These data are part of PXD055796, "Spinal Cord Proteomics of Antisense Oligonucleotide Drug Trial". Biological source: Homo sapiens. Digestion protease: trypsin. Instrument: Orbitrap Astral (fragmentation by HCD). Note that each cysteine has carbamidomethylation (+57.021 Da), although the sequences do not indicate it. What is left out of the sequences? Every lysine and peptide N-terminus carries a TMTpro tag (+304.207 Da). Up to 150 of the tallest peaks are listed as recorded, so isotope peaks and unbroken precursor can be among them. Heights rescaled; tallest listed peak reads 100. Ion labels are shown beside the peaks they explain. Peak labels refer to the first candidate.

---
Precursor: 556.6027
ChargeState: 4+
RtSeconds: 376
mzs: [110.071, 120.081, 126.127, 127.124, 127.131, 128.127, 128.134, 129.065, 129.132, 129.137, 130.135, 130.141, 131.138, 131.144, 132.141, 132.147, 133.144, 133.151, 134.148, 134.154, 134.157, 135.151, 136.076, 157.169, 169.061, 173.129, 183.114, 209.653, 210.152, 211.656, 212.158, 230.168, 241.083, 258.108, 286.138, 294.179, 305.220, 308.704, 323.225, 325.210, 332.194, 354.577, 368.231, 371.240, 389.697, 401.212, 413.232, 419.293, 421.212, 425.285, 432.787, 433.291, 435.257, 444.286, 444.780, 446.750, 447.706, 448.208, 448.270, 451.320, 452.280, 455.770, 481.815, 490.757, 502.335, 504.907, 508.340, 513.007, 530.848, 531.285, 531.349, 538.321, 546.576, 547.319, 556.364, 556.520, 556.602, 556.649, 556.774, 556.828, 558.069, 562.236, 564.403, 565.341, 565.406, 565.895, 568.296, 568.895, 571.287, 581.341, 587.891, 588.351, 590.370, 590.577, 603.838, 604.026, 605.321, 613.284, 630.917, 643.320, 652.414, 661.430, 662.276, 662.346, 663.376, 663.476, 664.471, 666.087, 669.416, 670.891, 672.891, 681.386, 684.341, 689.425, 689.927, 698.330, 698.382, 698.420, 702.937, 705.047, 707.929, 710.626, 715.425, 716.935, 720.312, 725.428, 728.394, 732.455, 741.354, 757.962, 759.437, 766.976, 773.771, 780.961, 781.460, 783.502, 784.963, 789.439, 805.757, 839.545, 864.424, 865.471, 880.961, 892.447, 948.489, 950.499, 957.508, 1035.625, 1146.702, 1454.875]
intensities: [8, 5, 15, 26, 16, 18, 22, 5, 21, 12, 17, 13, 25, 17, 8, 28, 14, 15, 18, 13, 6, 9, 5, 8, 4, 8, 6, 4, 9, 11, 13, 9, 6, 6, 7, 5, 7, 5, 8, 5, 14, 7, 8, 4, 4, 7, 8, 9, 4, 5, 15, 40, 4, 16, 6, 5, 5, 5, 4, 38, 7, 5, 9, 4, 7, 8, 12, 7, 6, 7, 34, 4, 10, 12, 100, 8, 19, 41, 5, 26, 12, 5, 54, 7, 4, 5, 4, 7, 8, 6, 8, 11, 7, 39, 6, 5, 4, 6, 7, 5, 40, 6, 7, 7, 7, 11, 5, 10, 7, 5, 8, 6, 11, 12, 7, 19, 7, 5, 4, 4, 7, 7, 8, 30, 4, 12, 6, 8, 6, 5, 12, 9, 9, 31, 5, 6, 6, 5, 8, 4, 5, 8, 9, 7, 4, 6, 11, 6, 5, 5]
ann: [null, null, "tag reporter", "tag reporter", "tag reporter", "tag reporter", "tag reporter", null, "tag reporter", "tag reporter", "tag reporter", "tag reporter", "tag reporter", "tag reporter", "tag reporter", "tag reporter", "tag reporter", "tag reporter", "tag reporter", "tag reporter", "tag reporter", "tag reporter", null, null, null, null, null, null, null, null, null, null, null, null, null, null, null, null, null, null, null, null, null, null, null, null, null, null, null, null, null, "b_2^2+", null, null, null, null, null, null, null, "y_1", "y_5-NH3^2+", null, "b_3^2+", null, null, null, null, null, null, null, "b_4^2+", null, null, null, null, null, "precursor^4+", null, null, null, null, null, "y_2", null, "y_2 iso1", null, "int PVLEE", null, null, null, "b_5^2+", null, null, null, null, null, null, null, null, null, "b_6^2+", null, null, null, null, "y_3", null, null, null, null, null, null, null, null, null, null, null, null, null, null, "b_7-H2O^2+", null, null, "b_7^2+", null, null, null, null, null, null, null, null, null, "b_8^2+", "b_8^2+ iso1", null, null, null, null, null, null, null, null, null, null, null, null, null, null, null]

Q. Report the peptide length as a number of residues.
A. The peptide is 11 residues long.

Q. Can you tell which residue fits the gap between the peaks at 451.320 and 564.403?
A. Measured gap 113.083 versus residue mass 113.084: a match to leucine or isoleucine (L/I).

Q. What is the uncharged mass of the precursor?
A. That works out to 2222.382 Da: (m/z − 1.00728) × 4.

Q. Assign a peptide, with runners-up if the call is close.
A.
#1 QKPVLEEQVIK: very strong

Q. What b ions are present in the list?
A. b2, b3, b4, b5, b6, b7 and b8.

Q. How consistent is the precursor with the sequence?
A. The error is -0.1 ppm, given a calculated m/z of 556.6028.